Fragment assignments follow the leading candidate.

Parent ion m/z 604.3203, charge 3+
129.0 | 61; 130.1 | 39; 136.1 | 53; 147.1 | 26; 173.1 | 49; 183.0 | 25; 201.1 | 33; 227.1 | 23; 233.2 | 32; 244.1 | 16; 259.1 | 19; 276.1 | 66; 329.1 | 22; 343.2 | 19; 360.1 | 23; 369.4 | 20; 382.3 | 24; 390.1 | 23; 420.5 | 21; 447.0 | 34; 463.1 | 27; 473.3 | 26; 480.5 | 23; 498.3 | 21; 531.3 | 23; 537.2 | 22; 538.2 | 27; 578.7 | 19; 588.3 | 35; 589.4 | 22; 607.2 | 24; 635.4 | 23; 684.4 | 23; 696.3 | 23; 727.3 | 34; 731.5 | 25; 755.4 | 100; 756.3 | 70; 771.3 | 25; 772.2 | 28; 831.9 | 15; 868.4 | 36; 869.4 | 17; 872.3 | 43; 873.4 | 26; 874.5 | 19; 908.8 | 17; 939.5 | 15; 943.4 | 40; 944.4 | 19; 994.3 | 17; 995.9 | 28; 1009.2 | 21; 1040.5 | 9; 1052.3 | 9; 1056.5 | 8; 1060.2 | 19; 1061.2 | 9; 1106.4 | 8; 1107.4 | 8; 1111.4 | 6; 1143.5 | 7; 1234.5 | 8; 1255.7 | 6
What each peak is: 147.1 is y1 +K, 276.1 is y2 +E, 390.1 is y3 +N, 537.2 is y4 +F, 684.4 is y5 +F, 771.3 is y6 +S, 872.3 is y7 +T, 943.4 is y8 +A, 1056.5 is y9 +L, 755.4 is b8, 868.4 is b9 +L, 939.5 is b10 +A, 1040.5 is b11 +T, 129.0 is y1-18, 259.1 is y2-17, 869.4 is b9+i, 873.4 is y7+i, 944.4 is y8+i
Top candidate: TGRVGNLGLATSFFNEK, probability 0.99
Formula: C80H127N23O25
Theoretical neutral mass: 1809.9373 Da
Intensity explained: 35%
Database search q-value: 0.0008
Neutral mass: 1809.939 Da

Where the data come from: The sample was prepared from Xenopus laevis. The sample: material: egg extract; extract: biotinylated H3.3 N-terminal tail peptide pull-down, streptavidin beads. Peptides were produced with trypsin as the protease. Acquired on Orbitrap Fusion with HCD. MS2 resolution: low (0.5 m/z tolerance).